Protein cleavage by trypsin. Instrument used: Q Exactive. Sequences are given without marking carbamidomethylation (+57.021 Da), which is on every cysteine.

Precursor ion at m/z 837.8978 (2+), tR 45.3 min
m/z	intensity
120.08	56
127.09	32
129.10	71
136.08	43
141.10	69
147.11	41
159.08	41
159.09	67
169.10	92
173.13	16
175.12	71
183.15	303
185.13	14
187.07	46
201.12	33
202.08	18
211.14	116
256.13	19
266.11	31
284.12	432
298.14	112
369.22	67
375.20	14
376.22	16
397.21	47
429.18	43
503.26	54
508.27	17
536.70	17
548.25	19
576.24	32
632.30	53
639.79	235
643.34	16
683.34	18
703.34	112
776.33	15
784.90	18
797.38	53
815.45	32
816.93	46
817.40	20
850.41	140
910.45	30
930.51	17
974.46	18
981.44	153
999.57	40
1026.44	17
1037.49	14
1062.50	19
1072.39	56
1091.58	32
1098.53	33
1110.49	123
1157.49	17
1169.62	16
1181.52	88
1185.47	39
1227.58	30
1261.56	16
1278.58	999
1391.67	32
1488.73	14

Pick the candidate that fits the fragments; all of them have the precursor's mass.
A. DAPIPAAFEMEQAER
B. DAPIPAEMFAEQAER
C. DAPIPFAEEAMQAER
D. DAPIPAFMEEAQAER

B, peptide DAPIPAEMFAEQAER. b and y ions with a match: 13 for A, 16 for B, 11 for C and 13 for D.

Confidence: 99%
Ion assignments: y1 +R 175.12, y3 +AE 375.20, y4 +Q 503.26, y5 +E 632.30, y6 +A 703.34, y7 +F 850.41, y8 +M 981.44, y9 +E 1110.49, y10 +A 1181.52, y11 +P 1278.58, y11²⁺ 639.79, y12 +I 1391.67, y13 +P 1488.73, b2 +DA 187.07, b3 +P 284.12, b4 +I 397.21, y11-NH3 1261.56, b3-H2O 266.11, a2 159.08, a3 256.13, a4 369.22, int. AP-CO 141.10, int. AP 169.10, int. PI-CO 183.15, int. PI 211.14, int. PAE 298.14, int. PAEM 429.18, immonium F 120.08